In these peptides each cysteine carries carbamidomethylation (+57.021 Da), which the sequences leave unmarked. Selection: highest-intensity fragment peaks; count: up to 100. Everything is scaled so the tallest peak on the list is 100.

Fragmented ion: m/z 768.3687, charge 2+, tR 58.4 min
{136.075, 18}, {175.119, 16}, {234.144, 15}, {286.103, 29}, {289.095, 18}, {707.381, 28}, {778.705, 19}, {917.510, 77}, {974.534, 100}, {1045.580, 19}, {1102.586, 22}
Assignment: ASDCGAGPIGFAGTVR
Match probability: 0.90
Error: +2.0 ppm
Neutral mass: 1534.723 Da
Peak assignments:
y1: 175.12
y7: 707.38
y9: 917.51
y10: 974.53
y11: 1045.58
y12: 1102.59
int CGA: 289.10

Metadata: The sample: organism: Mycobacterium smegmatis; material: cell lysate immunoprecipitate; treatment: anti-FLAG pull-down; time: 12 h growth. The peptides result from digestion with trypsin. Instrument: orbitrap, HCD.